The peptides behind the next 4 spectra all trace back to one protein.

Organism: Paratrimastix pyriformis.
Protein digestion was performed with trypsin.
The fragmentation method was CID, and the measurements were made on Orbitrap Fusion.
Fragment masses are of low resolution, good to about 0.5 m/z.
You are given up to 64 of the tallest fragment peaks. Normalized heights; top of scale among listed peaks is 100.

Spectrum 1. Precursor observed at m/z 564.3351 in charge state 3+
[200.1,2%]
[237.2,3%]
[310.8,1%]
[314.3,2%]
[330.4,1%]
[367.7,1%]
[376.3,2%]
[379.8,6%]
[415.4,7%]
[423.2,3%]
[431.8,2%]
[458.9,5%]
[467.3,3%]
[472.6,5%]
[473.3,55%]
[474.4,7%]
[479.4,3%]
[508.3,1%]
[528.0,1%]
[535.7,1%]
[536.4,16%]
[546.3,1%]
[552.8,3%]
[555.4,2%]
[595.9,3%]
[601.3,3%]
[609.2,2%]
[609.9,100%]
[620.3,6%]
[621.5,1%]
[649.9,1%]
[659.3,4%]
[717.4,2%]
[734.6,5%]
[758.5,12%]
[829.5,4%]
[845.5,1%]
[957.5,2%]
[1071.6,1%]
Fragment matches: {"376.3": "y1+ +K(tmt)", "473.3": "y2+ +P", "237.2": "y2++", "620.3": "y3+ +F", "734.6": "y4+ +N", "431.8": "y5++ +Q", "467.3": "y6++ +A", "659.3": "b4+", "758.5": "b5+ +V", "379.8": "b5++", "829.5": "b6+ +A", "415.4": "b6++", "957.5": "b7+ +Q", "479.4": "b7++", "1071.6": "b8+ +N", "536.4": "b8++", "609.9": "b9++ +F", "717.4": "y4-NH3+", "474.4": "y2+ 13C", "621.5": "y3+ 13C"}
Best hit: (tmt)-TNTLVAQNFPK(tmt) - 99%

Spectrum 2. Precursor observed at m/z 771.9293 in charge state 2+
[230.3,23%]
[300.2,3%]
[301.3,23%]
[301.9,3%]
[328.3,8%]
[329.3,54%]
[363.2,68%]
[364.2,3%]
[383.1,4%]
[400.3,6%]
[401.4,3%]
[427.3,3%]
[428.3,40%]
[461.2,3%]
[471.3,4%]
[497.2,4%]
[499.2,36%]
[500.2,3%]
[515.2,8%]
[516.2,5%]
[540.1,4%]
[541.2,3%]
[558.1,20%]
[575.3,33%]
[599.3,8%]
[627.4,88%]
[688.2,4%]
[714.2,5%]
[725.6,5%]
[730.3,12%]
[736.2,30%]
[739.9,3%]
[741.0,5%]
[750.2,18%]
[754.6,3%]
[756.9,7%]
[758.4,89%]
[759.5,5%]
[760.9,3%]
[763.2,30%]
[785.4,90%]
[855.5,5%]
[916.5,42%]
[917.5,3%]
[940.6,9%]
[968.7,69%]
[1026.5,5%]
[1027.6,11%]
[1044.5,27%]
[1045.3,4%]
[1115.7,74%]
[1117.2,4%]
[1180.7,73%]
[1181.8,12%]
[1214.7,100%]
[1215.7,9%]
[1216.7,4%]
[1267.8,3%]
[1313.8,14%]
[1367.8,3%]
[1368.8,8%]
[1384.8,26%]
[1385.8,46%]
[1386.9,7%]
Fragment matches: {"363.2": "y3+ +STR", "575.3": "y5+ +PD", "785.4": "y7+ +PL", "916.5": "y8+ +M", "1044.5": "y9+ +Q", "1115.7": "y10+ +A", "1214.7": "y11+ +V", "329.3": "b1+ +(tmt)-V", "428.3": "b2+ +V", "499.2": "b3+ +A", "627.4": "b4+ +Q", "758.4": "b5+ +M", "855.5": "b6+ +P", "968.7": "b7+ +L", "1180.7": "b9+ +PD", "1267.8": "b10+ +S", "1368.8": "b11+ +T", "461.2": "y4-NH3+", "1026.5": "y9-H2O+", "1027.6": "y9-NH3+", "301.3": "a1+", "400.3": "a2+", "471.3": "a3+", "730.3": "a5+", "940.6": "a7+", "558.1": "y10++ or y5-NH3+", "763.2": "prec-H2O++", "364.2": "y3+ 13C", "500.2": "b3+ 13C", "759.5": "b5+ 13C", "917.5": "y8+ 13C", "1045.3": "y9+ 13C", "1181.8": "b9+ 13C", "1215.7": "y11+ 13C"}
Best hit: (tmt)-VVAQMPLPDSTR - 99%

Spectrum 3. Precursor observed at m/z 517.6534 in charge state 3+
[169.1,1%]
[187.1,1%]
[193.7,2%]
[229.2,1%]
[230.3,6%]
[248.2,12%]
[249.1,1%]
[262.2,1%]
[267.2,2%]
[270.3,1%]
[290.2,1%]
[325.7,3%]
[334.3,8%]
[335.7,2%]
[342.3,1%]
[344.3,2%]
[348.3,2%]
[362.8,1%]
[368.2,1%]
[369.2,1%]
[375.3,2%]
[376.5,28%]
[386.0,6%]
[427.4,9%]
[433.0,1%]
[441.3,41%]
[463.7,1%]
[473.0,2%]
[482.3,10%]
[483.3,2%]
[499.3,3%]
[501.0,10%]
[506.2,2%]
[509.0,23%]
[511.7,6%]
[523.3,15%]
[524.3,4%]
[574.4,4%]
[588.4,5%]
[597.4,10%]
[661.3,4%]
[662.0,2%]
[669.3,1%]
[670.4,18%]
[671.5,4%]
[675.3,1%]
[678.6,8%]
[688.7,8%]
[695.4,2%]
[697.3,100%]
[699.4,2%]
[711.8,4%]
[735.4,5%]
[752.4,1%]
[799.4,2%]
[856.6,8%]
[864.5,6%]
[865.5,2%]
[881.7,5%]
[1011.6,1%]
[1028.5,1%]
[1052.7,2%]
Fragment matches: {"376.5": "y1+ +K(tmt)", "523.3": "y2+ +F", "670.4": "y3+ +F", "856.6": "y5+ +GE", "499.3": "b2+ +(tmt)-RL", "348.3": "b4++ +PV", "881.7": "b6+ +GE", "441.3": "b6++", "588.4": "b8++ +FF", "574.4": "y8-H2O++", "482.3": "b2-NH3+", "678.6": "b4-NH3+", "864.5": "b6-NH3+", "511.7": "prec-H2O+++", "483.3": "b2-NH3+ 13C", "524.3": "y2+ 13C", "671.5": "y3+ 13C", "865.5": "b6-NH3+ 13C"}
Best hit: (tmt)-RLPVGEFFK(tmt) - 99%

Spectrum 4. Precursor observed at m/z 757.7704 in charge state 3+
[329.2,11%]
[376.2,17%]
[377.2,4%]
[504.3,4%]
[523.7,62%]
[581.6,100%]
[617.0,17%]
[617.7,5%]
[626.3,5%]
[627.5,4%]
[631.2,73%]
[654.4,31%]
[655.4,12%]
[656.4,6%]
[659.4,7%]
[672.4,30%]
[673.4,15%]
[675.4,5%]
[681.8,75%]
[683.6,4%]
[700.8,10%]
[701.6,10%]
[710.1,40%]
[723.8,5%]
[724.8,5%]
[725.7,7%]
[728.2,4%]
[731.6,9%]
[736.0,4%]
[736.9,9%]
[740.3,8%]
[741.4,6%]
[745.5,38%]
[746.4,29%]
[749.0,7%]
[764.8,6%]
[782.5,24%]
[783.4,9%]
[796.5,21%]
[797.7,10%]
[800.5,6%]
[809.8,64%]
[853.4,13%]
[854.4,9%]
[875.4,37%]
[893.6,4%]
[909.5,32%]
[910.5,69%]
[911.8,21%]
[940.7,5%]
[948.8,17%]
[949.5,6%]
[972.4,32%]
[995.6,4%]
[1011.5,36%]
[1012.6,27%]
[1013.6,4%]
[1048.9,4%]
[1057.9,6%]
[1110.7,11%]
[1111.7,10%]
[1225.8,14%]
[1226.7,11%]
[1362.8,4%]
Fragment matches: {"376.2": "y1+ +K(tmt)", "654.4": "y3+ +MF", "782.5": "y4+ +Q", "853.4": "y5+ +A", "910.5": "y6+ +G", "1011.5": "y7+ +T", "1110.7": "y8+ +V", "1225.8": "y9+ +D", "1362.8": "y10+ +H", "681.8": "y10++", "972.4": "y16++", "329.2": "b1+ +(tmt)-V", "626.3": "b4+ +PLS", "796.5": "b6+ +VA", "909.5": "b7+ +I", "523.7": "b8++ +H", "581.6": "b9++ +D", "631.2": "b10++ +V", "710.1": "b12++ +TG", "745.5": "b13++ +A", "809.8": "b14++ +Q", "875.4": "b15++ +M", "948.8": "b16++ +F", "672.4": "b11-H2O++", "700.8": "b12-H2O++", "800.5": "b14-H2O++", "736.9": "b13-H2O++ or b13-NH3++", "377.2": "y1+ 13C", "655.4": "y3+ 13C", "783.4": "y4+ 13C", "854.4": "y5+ 13C", "1012.6": "y7+ 13C", "1226.7": "y9+ 13C"}
Best hit: (tmt)-VPLSVAIHDVTGAQMFK(tmt) - 99%

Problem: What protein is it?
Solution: Membrane carrier 4 (PAPYR_9238, M4QWA2).

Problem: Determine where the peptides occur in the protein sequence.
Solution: VPLSVAIHDVTGAQMFK (60-76), VVAQMPLPDSTR (98-109), TNTLVAQNFPK (163-173), RLPVGEFFK (210-218).

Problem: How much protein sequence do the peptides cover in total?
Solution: 49/268 residues (18%).